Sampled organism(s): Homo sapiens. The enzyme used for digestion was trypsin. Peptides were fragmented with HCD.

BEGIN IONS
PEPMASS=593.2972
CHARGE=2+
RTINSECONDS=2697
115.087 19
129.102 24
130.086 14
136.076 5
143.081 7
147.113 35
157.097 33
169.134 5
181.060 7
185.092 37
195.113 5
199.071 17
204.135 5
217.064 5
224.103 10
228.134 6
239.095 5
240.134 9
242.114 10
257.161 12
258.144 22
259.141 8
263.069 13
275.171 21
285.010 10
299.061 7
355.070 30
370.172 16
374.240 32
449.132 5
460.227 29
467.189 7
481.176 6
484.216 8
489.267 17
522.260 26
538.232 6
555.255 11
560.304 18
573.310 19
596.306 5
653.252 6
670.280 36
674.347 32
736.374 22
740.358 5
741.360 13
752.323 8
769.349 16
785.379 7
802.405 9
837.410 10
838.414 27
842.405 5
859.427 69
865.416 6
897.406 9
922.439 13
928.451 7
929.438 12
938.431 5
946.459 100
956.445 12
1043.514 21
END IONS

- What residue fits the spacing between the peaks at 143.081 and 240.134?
  Here the gap is 97.053, a match for proline (P) with its residue mass of 97.053.

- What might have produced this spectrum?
  (carb)-VPSGQNADVQK
Match probability: 99%

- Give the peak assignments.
  115.087 a1, 129.102 y1-18, 130.086 y1-17, 143.081 b1, 147.113 y1, 157.097 internal PS-28, 185.092 internal PS, 224.103 internal PSG-18, 228.134 internal VQ, 240.134 b2, 242.114 internal PSG, 257.161 y2-18, 258.144 y2-17, 275.171 y2, 370.172 internal PSGQ, 374.240 y3, 484.216 internal PSGQN, 489.267 y4, 522.260 y10(2+), 555.255 internal PSGQNA, 560.304 y5, 674.347 y6, 785.379 y7-17, 802.405 y7, 842.405 y8-17, 859.427 y8, 928.451 y9-18, 929.438 y9-17, 946.459 y9, 1043.514 y10

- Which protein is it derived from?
  N-alpha-acetyltransferase 50 (NAA50, Q9GZZ1), residues 156 to 166.